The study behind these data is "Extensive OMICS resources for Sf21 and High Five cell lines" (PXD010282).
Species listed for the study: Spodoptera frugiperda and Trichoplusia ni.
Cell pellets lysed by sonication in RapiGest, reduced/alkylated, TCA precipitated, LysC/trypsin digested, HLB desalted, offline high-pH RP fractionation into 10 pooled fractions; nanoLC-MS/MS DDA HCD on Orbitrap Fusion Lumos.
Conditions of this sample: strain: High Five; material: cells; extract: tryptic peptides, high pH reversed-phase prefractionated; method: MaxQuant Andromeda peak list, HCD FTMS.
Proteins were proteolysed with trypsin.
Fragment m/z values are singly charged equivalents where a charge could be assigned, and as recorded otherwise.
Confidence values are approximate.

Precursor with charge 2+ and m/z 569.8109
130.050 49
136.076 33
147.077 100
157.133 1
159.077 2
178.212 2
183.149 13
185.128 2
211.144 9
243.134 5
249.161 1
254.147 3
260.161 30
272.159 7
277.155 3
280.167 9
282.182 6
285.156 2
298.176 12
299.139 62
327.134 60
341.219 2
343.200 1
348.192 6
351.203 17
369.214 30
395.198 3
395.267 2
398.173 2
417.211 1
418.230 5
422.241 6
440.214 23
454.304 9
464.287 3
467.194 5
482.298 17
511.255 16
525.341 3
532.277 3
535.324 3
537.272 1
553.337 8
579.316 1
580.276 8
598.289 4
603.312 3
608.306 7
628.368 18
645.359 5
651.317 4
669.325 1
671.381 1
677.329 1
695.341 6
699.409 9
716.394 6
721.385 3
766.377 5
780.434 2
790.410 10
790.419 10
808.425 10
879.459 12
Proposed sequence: YYIAPISALQ (confidence 99%)
Precursor error: +0.2 ppm
Protein: Mitochondrial carrier homolog 2-like (LOC113497244, A0A7E5VW09)
Location: 286-295
Organism: Trichoplusia ni
Order not shown by the fragments: none
Matched peaks:
147.077: y1
299.139: a2
327.134: b2
130.050: y1-NH3
136.076: Y immonium
369.214: int APIS
260.161: y2
440.214: b3
628.368: y6
482.298: int PISAL
511.255: b4
183.149: int PI-CO
879.459: b8
298.176: int PIS
790.410: b7-H2O
808.425: b7
211.144: int PI
280.167: int PIS-H2O
699.409: y7
608.306: b5
272.159: int ISA
348.192: int YIA
282.182: int IAP
243.134: y2-NH3
418.230: y4
721.385: b6
277.155: int YI
395.267: int IAPI
185.128: int IA
780.434: a7
159.077: int SA
249.161: int YI-CO
157.133: int IA-CO